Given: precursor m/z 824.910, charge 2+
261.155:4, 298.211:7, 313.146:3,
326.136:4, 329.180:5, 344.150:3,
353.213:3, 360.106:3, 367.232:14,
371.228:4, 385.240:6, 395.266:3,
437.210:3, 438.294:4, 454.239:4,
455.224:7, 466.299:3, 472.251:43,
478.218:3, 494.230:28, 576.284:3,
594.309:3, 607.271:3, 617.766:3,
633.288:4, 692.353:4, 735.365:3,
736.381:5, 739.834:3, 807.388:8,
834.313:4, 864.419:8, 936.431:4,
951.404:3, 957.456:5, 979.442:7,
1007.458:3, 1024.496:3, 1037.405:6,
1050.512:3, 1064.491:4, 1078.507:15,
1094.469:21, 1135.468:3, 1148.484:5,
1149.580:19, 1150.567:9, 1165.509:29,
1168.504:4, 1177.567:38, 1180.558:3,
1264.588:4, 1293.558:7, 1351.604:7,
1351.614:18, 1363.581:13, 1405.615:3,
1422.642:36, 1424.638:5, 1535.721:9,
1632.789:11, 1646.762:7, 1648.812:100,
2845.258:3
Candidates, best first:
- LIASVADDEAAVPNNK and a sodium ion in place of a proton (+21.982 Da), position not fixed by the fragments (prob. 90%)
From protein: L-lactate dehydrogenase B chain (Ldhb, P16125); Residues: 8-23; Organism: Mus musculus; Precursor neutral mass: 1647.805 Da
Ion assignments: y2 (261.155); b3 (298.211); ASVA internal (329.180); b4-H2O (367.232); IASV internal (371.228); b4 (385.240); y4-H2O (454.239); y4-NH3 (455.224); b5-H2O (466.299); y4 (472.251); b7 (692.353); b8 (807.388); b9 (936.431); y9 (957.456); b10 (1007.458); a11 (1050.512); b11 (1078.507); y10 (1094.469); y11-NH3 (1148.484); a12 (1149.580); y11 (1165.509); b12 (1177.567); y12 (1264.588); y13 (1351.614); y14-NH3 (1405.615); y14 (1422.642); y15 (1535.721); precursor (1648.812)

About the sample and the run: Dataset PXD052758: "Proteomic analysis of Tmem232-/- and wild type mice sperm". Material from Mus musculus was analysed. Sample details: material: sperm from caudal epididymis; time: 8 weeks old; multiplexed genotypes: Tmem232 knockout and wild type. The proteins underwent trypsin digestion. The measurements were made on timsTOF Pro. Multiply charged fragments may be listed at their singly charged m/z, since the data were charge-deconvoluted.